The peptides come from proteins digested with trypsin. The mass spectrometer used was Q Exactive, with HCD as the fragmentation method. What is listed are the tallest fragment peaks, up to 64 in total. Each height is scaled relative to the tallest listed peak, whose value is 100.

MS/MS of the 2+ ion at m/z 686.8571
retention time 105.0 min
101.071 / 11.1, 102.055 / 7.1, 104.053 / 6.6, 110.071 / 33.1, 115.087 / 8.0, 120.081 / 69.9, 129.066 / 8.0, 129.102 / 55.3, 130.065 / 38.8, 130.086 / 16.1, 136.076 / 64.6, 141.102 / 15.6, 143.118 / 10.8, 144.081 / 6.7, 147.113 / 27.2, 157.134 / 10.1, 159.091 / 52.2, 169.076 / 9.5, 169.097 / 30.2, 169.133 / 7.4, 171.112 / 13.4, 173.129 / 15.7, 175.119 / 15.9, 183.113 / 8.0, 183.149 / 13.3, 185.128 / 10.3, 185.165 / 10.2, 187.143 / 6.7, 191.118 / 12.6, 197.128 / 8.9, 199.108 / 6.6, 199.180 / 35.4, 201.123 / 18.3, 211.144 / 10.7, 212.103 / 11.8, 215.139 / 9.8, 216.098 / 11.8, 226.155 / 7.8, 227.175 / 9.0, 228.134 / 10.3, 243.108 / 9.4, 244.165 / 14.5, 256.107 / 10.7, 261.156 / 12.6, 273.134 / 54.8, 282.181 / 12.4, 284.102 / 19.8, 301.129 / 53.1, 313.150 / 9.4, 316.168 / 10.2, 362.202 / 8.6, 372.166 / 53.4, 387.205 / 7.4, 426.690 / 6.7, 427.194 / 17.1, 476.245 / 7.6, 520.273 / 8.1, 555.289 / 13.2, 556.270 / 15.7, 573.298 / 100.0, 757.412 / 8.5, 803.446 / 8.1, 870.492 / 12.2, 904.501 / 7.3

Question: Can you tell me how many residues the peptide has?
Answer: Peptide length = 12 residues.

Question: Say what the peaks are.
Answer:
- 147.113: y1
- 261.156: y2
- 362.202: y3
- 476.245: y4
- 573.298: y5
- 757.412: y7
- 870.492: y8
- 301.129: b2
- 372.166: b3
- 129.102: y1-18
- 130.086: y1-17
- 555.289: y5-18
- 556.270: y5-17
- 284.102: b2-17
- 273.134: a2
- 282.181: AIP internal
- 313.150: PNT internal
- 316.168: AML internal
- 387.205: AMLA internal
- 427.194: PNTN internal
- 104.053: immonium M
- 159.091: immonium W

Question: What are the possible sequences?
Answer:
- NWAMLAIPNTNK | confident

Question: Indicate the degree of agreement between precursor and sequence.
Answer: The deviation from the calculated m/z of 686.8557 is +2.0 ppm.

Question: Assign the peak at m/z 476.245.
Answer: mz=476.245; ion=y4; description=the last 4 residues (NTNK), charge 1+